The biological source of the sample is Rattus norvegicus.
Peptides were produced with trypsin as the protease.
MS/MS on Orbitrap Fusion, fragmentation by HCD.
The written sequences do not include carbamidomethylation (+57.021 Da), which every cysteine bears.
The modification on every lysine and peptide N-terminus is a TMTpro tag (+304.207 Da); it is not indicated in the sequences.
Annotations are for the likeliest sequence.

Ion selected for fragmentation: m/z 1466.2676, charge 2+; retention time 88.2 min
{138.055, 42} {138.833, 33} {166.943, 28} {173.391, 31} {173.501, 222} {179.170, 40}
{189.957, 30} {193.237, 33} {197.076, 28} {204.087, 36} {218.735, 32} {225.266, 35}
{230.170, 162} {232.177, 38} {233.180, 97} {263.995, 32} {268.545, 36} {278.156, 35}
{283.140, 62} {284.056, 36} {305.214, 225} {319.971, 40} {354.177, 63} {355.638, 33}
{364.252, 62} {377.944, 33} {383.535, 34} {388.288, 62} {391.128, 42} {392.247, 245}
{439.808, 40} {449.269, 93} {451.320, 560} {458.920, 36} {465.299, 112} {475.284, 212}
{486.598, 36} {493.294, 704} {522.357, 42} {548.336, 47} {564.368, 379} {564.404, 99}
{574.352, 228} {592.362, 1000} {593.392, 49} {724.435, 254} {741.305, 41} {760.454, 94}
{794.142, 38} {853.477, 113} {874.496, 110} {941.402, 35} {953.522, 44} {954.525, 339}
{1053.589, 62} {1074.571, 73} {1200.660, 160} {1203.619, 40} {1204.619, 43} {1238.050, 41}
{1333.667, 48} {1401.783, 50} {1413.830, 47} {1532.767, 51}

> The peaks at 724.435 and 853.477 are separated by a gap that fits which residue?
A difference of 129.042 is observed; it matches glutamate (E), residue mass 129.043.

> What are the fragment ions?
internal PAN: 283.14
whole tag: 305.21
internal PANA: 354.18
a1: 364.25
internal TEC: 391.13
b1: 392.25
y1: 451.32
a2: 465.30
b2-H2O: 475.28
b2: 493.29
a3: 564.37
y2: 564.40
b3-H2O: 574.35
b3: 592.36
y3: 724.44
b5: 760.45
y4: 853.48
b6: 874.50
y5: 954.53
y6: 1053.59
b8: 1074.57
y7: 1200.66
b9: 1203.62
b9 M+1: 1204.62

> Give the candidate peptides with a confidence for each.
STVPANAEEEAQSLFVTECIK
Chance of being right: 99%